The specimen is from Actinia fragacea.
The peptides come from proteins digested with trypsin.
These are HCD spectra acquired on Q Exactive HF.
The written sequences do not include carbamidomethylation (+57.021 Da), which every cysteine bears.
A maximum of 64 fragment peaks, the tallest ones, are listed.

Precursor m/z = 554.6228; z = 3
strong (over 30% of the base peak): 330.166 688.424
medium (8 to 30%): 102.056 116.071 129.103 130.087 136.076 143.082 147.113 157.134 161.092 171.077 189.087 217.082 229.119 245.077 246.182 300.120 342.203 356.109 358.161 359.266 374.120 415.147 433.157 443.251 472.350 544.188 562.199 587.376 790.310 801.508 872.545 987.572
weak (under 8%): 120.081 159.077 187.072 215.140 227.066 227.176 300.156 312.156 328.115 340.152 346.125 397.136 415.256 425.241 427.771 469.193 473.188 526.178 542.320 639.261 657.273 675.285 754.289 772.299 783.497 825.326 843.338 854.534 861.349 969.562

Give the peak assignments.
y1+ = 147.113, y2+ = 246.182, y3+ = 359.266, y4+ = 472.350, y5+ = 587.376, y6+ = 688.424, y7+ = 801.508, y8+ = 872.545, y9+ = 987.572, b2+ = 189.087, b4+ = 433.157, b5+ = 562.199, b6+ = 675.285, b7+ = 790.310, b8+ = 861.349, y1-H2O+ = 129.103, y1-NH3+ = 130.087, y7-H2O+ = 783.497, y8-H2O+ = 854.534, y8-H2O++ = 427.771, y9-H2O+ = 969.562, y10-NH3++ = 542.320, b2-H2O+ = 171.077, b3-H2O+ = 300.120, b4-H2O+ = 415.147, b5-H2O+ = 544.188, b6-H2O+ = 657.273, b7-H2O+ = 772.299, b8-H2O+ = 843.338, a2+ = 161.092, int DA-CO = 159.077, int DA = 187.072, int LT = 215.140, int TD = 217.082, int ED-H2O = 227.066, int LL = 227.176, int LD = 229.119, int ED = 245.077, int LDA = 300.156, int LTD-H2O = 312.156, int TED-H2O = 328.115, int LTD = 330.166, int DEL-H2O = 340.152, int DLL = 342.203, int TED = 346.125, int EDE-H2O = 356.109, int DEL = 358.161, int EDE = 374.120, int LTDL = 443.251, int DELD = 473.188, Imm-E = 102.056

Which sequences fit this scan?
STEDELDALTDLLVK - 99%